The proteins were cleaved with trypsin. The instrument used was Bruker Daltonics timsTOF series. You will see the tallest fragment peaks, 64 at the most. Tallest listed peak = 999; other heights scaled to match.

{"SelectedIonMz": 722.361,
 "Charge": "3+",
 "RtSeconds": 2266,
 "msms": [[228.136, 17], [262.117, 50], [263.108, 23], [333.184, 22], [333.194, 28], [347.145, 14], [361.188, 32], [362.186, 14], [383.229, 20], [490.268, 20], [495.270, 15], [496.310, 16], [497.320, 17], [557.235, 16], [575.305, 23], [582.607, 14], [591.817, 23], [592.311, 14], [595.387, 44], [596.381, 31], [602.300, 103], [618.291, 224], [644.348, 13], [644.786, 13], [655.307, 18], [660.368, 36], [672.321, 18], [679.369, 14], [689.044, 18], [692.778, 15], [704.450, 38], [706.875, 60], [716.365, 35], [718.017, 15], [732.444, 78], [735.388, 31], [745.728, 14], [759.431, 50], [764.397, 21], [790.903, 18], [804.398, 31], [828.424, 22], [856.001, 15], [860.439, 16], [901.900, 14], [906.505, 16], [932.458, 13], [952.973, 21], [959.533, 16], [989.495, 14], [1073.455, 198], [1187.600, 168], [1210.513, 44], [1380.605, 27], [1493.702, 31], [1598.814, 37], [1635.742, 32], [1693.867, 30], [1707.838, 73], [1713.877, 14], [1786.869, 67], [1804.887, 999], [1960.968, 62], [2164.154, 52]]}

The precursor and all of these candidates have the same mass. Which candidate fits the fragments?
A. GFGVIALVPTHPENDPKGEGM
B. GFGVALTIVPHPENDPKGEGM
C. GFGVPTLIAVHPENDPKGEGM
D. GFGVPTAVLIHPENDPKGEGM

Pick C, GFGVPTLIAVHPENDPKGEGM.

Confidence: 99%
What each peak is: y(6) at 618.291; y(10) at 1073.455; y(11) at 1210.513; y(13) at 1380.605; y(14) at 1493.702; y(16) at 1707.838; y(17) at 1804.887; y(19) at 1960.968; b(3) at 262.117; b(4) at 361.188; y(17)-H2O at 1786.869; a(4) at 333.194; prec-H2O 3+ at 716.365; internal-PTLIA at 496.310